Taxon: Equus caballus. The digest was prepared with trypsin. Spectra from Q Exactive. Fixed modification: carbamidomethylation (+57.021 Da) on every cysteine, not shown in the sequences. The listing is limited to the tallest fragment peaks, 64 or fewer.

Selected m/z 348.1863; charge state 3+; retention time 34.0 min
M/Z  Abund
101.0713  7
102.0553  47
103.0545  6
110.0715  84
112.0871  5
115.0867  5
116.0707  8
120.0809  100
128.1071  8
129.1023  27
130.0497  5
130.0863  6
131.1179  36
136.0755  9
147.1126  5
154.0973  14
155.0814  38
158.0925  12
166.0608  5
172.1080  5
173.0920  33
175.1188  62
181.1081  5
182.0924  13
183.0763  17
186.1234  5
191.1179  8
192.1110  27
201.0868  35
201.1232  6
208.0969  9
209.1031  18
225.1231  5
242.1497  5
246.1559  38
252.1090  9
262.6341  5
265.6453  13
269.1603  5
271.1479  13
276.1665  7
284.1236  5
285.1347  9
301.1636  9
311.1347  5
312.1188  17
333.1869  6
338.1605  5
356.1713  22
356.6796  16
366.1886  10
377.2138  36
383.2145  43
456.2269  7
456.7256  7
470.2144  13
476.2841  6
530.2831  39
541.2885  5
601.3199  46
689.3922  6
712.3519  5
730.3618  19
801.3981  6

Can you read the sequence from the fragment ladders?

The precursor appears at m/z 348.1863 with charge 3+; its neutral mass is 1041.537 Da.

The y series is read from the C-terminus and starts from water plus a proton (19.018):
y1 175.1188: +156.1010 = R
y2 246.1559: +71.0371 = A
y3 383.2145: +137.0586 = H
y4 530.2831: +147.0686 = F
y5 601.3199: +71.0368 = A
y6 730.3618: +129.0419 = E
y7 801.3981: +71.0363 = A
End of the y ladder to MH+: 241.15 = maybe L/I + Q; order not shown

Result: [241.15]AEAFHAR, incomplete where a mass is shown.

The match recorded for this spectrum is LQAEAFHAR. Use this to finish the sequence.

LQ weighs 241.143, for the gap of 241.15.
The whole peptide comes to 1041.536 Da, against 1041.537 measured.

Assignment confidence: 0.99
Ions assigned: imm. F = 120.0809 | imm. H = 110.0715 | y1+ = 175.1188 | imm. E = 102.0553 | y5+ = 601.3199 | y3+ = 383.2145 | y4+ = 530.2831 | y2+ = 246.1559 | AE internal = 201.0868 | AE-CO internal = 173.0920 | y3++ = 192.1110 | y6+ = 730.3618 | HA internal = 209.1031 | AE-H2O internal = 183.0763 | y6-H2O++ = 356.6796 | y4++ = 265.6453 | y1-NH3+ = 158.0925 | y3-NH3+ = 366.1886 | y5++ = 301.1636 | FH internal = 285.1347 | imm. Q = 101.0713 | y8-H2O++ isotope = 456.7256 | y8-H2O++ = 456.2269 | y7+ = 801.3981 | b2-NH3+ = 225.1231 | b2+ = 242.1497 | y6-H2O+ = 712.3519 | HA-CO internal = 181.1081 | imm. R-NH3 = 112.0871
Looks chimeric with: FAHNVVTTR (3+, m/z 348.86): y2+ = 276.1665 | b3+ = 356.1713 | y3+ = 377.2138 | b4+ = 470.2144 | y4+ = 476.2841 | y6+ = 689.3922